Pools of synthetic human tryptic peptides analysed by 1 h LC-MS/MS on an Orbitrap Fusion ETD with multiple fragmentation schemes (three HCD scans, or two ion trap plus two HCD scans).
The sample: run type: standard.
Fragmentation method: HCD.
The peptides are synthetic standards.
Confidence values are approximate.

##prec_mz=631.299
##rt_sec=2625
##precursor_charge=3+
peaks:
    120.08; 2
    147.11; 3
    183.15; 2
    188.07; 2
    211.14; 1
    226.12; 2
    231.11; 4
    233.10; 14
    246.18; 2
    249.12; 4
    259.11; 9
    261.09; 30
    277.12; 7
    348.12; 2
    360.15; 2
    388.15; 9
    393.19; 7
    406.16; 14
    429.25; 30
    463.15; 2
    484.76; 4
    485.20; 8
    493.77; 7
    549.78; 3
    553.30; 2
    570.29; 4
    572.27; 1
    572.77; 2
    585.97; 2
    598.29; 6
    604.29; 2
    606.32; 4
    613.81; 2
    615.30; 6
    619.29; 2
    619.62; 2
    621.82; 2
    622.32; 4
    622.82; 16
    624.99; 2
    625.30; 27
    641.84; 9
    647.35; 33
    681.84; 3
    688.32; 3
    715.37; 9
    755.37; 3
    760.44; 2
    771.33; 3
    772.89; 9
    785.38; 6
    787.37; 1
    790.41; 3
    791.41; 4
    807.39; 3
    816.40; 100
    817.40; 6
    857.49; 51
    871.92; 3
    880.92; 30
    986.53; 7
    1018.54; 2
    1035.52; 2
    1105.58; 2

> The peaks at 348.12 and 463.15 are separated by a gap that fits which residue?
Subtraction gives 115.03, which matches the residue mass of aspartate (D) (115.03).

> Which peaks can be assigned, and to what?
mz,ion
120.08,imm F
233.10,a2
261.09,b2
348.12,b3
463.15,b4
549.78,y9²⁺
606.32,y10²⁺
625.30,precursor-H2O³⁺
641.84,y11²⁺
715.37,y12²⁺
771.33,y6
772.89,y13²⁺
807.39,y14-H2O²⁺
816.40,y14²⁺
871.92,y15-H2O²⁺
880.92,y15²⁺

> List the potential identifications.
MESDFALLTLSDHEQR - very strong, 99%